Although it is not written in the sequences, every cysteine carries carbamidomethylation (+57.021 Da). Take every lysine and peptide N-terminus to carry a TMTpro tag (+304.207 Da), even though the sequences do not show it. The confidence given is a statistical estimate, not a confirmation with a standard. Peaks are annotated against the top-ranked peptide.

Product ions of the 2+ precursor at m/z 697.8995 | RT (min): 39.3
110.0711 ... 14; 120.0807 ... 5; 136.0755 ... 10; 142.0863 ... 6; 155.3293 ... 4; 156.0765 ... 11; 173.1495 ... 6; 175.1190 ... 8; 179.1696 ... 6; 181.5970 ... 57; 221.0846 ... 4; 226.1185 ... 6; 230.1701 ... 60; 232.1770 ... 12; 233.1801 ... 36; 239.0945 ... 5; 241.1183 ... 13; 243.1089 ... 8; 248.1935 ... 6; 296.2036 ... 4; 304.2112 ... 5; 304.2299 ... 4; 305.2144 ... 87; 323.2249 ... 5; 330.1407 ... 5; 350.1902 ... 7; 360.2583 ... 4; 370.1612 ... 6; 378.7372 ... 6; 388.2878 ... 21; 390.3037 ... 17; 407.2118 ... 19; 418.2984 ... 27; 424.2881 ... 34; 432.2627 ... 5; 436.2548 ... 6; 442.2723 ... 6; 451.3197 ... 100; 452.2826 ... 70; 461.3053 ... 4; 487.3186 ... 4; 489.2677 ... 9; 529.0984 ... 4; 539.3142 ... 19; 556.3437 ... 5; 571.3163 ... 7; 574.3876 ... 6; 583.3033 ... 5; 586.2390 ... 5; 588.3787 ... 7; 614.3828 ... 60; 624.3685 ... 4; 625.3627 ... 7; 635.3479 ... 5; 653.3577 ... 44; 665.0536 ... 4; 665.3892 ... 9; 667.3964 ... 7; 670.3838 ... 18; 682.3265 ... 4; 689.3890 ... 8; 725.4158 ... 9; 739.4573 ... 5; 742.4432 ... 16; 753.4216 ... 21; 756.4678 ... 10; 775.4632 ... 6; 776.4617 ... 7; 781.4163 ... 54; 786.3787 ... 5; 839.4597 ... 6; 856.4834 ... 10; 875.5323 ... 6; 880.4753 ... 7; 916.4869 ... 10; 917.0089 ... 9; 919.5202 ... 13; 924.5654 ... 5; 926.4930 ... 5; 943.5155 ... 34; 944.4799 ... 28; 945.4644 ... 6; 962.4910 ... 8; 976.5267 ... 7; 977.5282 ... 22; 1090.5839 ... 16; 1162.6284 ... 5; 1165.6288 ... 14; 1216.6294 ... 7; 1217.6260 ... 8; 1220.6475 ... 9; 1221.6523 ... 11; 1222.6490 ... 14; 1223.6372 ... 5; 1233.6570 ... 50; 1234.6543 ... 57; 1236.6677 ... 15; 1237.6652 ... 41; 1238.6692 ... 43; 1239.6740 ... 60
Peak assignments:
451.3197  y1 +K
614.3828  y2 +Y
742.4432  y4 +GA
653.3577  b3 +NYA
781.4163  b5 +GA
944.4799  b6 +Y
725.4158  y4-NH3
635.3479  b3-H2O
625.3627  a3
753.4216  a5
916.4869  a6
689.3890  precursor-NH3++
136.0755  imm Y
305.2144  whole tag
Plausible peptides: {"NYAGAYK": "70%", "something else": "30%"}
Neutral mass: 1393.784 Da

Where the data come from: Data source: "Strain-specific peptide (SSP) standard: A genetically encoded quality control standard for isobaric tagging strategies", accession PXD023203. The specimen is from Mus musculus. Recorded for this sample: material: liver; mixed channels: liver from 8 mouse strains (129S1/SvImJ, A/J, C57BL/6J, CAST/EiJ, NOD/ShiLtJ, NZO/HlLtJ, PWK/PhJ, WSB/EiJ). For digestion, trypsin was used. Precursors were fragmented using HCD; instrument: Orbitrap Eclipse.